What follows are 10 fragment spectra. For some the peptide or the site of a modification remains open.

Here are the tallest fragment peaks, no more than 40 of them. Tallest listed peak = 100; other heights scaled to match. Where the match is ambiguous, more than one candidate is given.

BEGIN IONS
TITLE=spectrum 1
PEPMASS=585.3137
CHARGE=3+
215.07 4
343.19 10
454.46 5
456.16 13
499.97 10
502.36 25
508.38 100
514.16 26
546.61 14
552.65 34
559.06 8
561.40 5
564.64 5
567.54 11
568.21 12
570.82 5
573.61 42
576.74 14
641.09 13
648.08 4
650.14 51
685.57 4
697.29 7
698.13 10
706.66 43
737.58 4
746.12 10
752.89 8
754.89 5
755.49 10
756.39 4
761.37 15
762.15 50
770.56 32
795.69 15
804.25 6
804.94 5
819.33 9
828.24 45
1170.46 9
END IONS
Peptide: VDQLKPGTC[Carbamidomethyl]GHTLTVK
Certainty: 99%
Other candidates: nothing close
Mods: carbamidomethylation on C9
Mass error: +0.0 ppm
Bond coverage: 10 of 15
Precursor neutral mass: 1752.919 Da
Marked peaks:
b2: 215.07
b3: 343.19
b4: 456.16
y9-H2O++ or b9++: 499.97
y14+++: 514.16
y15+++: 552.65
y5: 561.40
y11-H2O++: 576.74
y12-H2O++ or y12-NH3++: 641.09
b12++: 648.08
y12++: 650.14
y13-H2O++: 697.29
y6 or y13-NH3++: 698.13
y13++: 706.66
b14++: 754.89
y7: 755.49
y7 iso1: 756.39
y14-H2O++: 761.37
y14++: 770.56
b15-H2O++ or b15-NH3++: 795.69
b15++: 804.25
y15-NH3++ or y15-H2O++: 819.33
y15++: 828.24
y11: 1170.46

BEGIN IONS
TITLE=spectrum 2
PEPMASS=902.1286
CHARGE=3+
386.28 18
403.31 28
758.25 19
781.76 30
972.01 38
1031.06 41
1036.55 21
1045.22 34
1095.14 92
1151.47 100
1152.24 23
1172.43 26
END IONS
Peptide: ITFPGEADEAPDTVTGDIIFVLQQK
Certainty: 60%
Other candidates: another sequence or form (40%)
Precursor neutral mass: 2703.364 Da
Marked peaks:
y3-NH3: 386.28
y3: 403.31
b19++: 972.01
b20-H2O++: 1036.55
b20++: 1045.22
y20++ or b21++: 1095.14
b22++: 1151.47
y22++: 1172.43

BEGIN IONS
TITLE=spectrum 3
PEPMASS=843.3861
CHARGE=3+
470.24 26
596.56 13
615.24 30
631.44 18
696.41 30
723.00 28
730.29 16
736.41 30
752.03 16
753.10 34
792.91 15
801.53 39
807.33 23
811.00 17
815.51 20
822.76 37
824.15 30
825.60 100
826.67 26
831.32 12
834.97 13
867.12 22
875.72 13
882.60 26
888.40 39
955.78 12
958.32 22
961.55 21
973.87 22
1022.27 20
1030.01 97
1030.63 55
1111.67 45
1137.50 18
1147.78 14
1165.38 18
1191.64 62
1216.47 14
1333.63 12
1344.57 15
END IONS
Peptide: C[Carbamidomethyl]SHGGC[Carbamidomethyl]AISPSNYAALEGILYC[Carbamidomethyl]K
Certainty: 90%
Other candidates: nothing close
Mods: carbamidomethylation on C1, carbamidomethylation on C6 and carbamidomethylation on C22
Mass error: +2.8 ppm
Bond coverage: 9 of 22
Precursor neutral mass: 2527.136 Da
Marked peaks:
y3: 470.24
b12++: 615.24
y5 or b13++: 696.41
b14-H2O++: 723.00
b7: 730.29
y6-NH3: 736.41
y6: 753.10
b16++: 824.15
y7: 882.60
b17++: 888.40
b19++: 973.87
b20++: 1030.01
b21++: 1111.67
y10: 1137.50
b22++: 1191.64

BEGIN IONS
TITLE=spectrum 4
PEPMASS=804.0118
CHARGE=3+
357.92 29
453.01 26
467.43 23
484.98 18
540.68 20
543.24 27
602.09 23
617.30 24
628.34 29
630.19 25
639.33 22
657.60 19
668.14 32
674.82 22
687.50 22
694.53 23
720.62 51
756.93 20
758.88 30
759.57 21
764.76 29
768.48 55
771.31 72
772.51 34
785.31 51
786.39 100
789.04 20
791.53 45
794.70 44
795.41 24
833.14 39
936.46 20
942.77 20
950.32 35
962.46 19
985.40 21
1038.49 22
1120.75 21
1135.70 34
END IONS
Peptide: no confident match
Precursor neutral mass: 2409.014 Da

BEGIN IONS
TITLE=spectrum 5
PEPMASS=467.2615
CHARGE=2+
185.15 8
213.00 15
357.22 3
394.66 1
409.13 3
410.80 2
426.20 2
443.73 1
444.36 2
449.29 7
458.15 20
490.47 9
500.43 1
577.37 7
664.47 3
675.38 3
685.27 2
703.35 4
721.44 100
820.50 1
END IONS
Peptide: LVGSSPAFR
Certainty: 98%
Other candidates: nothing close
Mods: none
Mass error: +0.5 ppm
Bond coverage: 5 of 8
Precursor neutral mass: 932.508 Da
Marked peaks:
a2: 185.15
b2: 213.00
b4: 357.22
y8++: 410.80
b5-H2O: 426.20
b5: 444.36
p-H2O++: 458.15
y4: 490.47
y5: 577.37
y6: 664.47
y7-H2O: 703.35
y7: 721.44

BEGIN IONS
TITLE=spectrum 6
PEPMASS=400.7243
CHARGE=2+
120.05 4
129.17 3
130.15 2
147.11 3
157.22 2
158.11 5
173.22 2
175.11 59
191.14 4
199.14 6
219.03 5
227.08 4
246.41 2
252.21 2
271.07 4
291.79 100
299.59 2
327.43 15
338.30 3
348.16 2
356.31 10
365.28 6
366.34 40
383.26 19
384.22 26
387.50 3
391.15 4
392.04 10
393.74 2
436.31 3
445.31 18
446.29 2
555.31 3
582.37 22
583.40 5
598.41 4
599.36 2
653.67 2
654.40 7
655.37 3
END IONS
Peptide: FAHAQVK
Certainty: 75%
Other candidates: another sequence or form (25%)
Precursor neutral mass: 799.434 Da
Marked peaks:
y1-H2O: 129.17
y1: 147.11
a2: 191.14
b2: 219.03
y5++: 291.79
y6++: 327.43
b3-H2O: 338.30
y3-H2O or b3: 356.31
p-H2O++: 392.04
y4: 445.31
y4 iso1: 446.29
b5: 555.31
y5: 582.37
y5 iso1: 583.40
b6: 654.40
b6 iso1: 655.37

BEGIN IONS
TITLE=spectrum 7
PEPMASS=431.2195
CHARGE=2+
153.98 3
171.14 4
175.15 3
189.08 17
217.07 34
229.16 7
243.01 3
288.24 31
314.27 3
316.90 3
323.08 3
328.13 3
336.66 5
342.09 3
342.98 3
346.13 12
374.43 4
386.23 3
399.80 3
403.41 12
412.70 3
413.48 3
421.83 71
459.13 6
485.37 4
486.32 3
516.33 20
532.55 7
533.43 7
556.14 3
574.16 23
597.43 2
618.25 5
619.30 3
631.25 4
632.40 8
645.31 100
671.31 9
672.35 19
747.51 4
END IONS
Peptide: SEELDIR
Certainty: 85%
Other candidates: another sequence or form (15%)
Mods: none
Mass error: +0.6 ppm
Bond coverage: 5 of 6
Precursor neutral mass: 860.424 Da
Marked peaks:
y1: 175.15
a2: 189.08
b2: 217.07
y2: 288.24
b3-H2O: 328.13
b3: 346.13
y3-NH3: 386.23
y3: 403.41
p-H2O++: 421.83
b4: 459.13
y4: 516.33
b5-H2O: 556.14
b5: 574.16
y5: 645.31

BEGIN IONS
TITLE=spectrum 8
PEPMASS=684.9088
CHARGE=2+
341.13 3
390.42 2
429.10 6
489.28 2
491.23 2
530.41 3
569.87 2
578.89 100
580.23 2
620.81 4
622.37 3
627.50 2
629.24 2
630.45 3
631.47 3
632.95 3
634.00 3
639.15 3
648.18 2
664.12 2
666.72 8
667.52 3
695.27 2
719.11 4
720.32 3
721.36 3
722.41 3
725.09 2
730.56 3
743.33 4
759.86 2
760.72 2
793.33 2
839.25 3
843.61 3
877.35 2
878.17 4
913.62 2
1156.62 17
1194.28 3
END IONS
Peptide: IVPSEITVELIR
Certainty: 95%
Other candidates: nothing close
Mods: none
Mass error: +0.5 ppm
Bond coverage: 4 of 11
Precursor neutral mass: 1367.803 Da
Marked peaks:
y10++: 578.89
y5: 629.24
b6: 639.15
y6: 730.56
y7: 843.61
y10: 1156.62

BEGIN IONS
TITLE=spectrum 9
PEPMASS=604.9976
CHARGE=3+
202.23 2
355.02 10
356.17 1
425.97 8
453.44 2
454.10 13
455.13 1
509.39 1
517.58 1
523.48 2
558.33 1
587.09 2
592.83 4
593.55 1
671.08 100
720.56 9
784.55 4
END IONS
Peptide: no reliable match
Precursor neutral mass: 1811.971 Da

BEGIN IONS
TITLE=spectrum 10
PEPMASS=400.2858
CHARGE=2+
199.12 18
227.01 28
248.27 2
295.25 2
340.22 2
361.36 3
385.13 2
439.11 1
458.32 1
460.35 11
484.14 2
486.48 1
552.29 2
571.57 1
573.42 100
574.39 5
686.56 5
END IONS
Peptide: LLIVLTK
Certainty: 95%
Other candidates: nothing close
Mods: none
Mass error: -1.0 ppm
Bond coverage: 5 of 6
Precursor neutral mass: 798.557 Da
Marked peaks:
a2: 199.12
b2: 227.01
y2: 248.27
b3: 340.22
y3: 361.36
y4: 460.35
y5: 573.42
y5 iso1: 574.39
y6: 686.56

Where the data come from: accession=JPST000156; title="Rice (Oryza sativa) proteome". This one is from Oryza sativa. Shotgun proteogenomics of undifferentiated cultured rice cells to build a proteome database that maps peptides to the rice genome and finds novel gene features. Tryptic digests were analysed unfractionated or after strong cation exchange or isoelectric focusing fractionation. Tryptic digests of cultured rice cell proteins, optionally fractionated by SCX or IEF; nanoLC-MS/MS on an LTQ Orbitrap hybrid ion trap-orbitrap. Enzyme used for proteolysis: trypsin. The mass spectrometer was LTQ Orbitrap. Low-resolution MS/MS; allow 0.5 m/z on fragment masses.